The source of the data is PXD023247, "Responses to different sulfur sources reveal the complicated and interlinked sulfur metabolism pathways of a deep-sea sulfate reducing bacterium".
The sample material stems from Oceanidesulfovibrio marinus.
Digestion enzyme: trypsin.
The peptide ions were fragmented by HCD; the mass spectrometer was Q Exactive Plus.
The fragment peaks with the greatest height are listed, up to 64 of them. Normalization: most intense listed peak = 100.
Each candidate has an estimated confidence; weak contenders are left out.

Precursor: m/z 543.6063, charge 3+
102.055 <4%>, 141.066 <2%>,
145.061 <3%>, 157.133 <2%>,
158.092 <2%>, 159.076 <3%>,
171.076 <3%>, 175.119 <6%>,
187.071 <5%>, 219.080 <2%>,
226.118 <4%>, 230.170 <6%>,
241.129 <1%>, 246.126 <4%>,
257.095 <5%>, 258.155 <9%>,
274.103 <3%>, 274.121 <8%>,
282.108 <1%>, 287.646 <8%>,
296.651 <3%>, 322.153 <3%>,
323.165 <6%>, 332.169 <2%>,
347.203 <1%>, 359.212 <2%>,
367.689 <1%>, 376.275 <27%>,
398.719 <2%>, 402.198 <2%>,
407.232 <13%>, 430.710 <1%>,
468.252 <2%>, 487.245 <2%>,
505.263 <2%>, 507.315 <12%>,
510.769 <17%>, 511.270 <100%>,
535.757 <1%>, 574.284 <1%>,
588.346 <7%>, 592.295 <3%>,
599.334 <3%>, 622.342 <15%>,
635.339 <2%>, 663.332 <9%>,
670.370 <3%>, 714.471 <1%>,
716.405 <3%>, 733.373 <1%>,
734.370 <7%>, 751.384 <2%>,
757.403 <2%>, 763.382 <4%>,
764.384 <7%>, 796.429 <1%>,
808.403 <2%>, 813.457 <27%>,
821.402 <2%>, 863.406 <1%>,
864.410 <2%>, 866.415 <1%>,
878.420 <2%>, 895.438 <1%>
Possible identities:
* [TMT6plex]-M[Oxidation]QSAASGEN[Deamidated]MK[TMT6plex]	0.99
Mods: a TMT 6/10/11-plex tag on the N-terminus, oxidation on M1, deamidation on N9 and a TMT 6/10/11-plex tag on K11; Formula: C60[13C]8H115N15[15N]2O24S2; Theoretical neutral mass: 1627.7951 Da; Mass error: +1.2 ppm; Intensity explained: 28%; Bond coverage: 9 of 10; Taxon: Oceanidesulfovibrio marinus; Order not shown by the fragments: M1-Q2
Fragment annotation:
m/z 376.275: y1
m/z 507.315: y2
m/z 622.342: y3
m/z 751.384: y4
m/z 808.403: y5
m/z 895.438: y6
m/z 505.263: b2
m/z 592.295: b3
m/z 663.332: b4
m/z 734.370: b5
m/z 821.402: b6
m/z 878.420: b7
m/z 733.373: y4-H2O
m/z 574.284: b3-H2O
m/z 599.334: b4-CH4SO
m/z 670.370: b5-CH4SO
m/z 757.403: b6-CH4SO
m/z 635.339: a4
m/z 274.103: internal SGE
m/z 102.055: immonium E
m/z 230.170: whole tag